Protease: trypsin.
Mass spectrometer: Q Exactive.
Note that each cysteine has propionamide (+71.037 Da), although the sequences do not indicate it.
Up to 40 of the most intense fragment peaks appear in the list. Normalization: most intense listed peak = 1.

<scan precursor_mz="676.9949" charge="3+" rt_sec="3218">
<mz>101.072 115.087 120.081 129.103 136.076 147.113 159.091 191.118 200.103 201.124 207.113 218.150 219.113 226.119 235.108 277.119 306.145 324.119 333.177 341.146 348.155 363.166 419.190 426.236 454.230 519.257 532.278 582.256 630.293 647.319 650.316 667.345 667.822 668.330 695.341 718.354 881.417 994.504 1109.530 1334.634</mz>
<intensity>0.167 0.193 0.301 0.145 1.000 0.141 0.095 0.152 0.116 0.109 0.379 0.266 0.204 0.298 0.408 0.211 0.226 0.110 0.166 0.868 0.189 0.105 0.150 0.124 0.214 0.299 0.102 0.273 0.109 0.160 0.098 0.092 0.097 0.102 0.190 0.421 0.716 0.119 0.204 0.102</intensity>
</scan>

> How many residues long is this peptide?
17 amino acid residues.

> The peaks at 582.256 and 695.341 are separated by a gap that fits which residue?
The separation is 113.085, consistent with leucine or isoleucine (L/I) at residue mass 113.084.

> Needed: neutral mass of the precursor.
Computed: 2027.963 Da. Method: (m/z − 1.00728) × 3.

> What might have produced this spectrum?
YAAFEIPQDIYAQWDAK (confident, 99%)

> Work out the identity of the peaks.
imm Q = 101.072 | imm F = 120.081 | y1-H2O = 129.103 | imm Y = 136.076 | y1 = 147.113 | imm W = 159.091 | int(AF-CO) = 191.118 | int(AQ) = 200.103 | y2-NH3 = 201.124 | a2 = 207.113 | y2 = 218.150 | int(AF) = 219.113 | int(PQ) = 226.119 | b2 = 235.108 | int(FE) = 277.119 | b3 = 306.145 | y3 = 333.177 | int(PQD) = 341.146 | int(AFE) = 348.155 | int(YAQ) = 363.166 | int(AAFE) = 419.190 | int(IPQD) = 454.230 | y4 = 519.257 | b5 = 582.256 | y5-NH3 = 630.293 | y5 = 647.319 | a6 = 667.345 | y11²⁺ = 667.822 | b6 = 695.341 | y6 = 718.354 | y7 = 881.417 | y8 = 994.504 | y9 = 1109.530 | y11 = 1334.634

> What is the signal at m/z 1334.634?
What appears at m/z 1334.634 is y11, namely the last 11 residues (PQDIYAQWDAK), charge 1+.

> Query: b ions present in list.
b2, b3, b5 and b6.

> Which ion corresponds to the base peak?
m/z 136.076: imm Y, the immonium ion of tyrosine.

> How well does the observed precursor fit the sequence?
Calc. m/z 676.9949, error 0.0 ppm.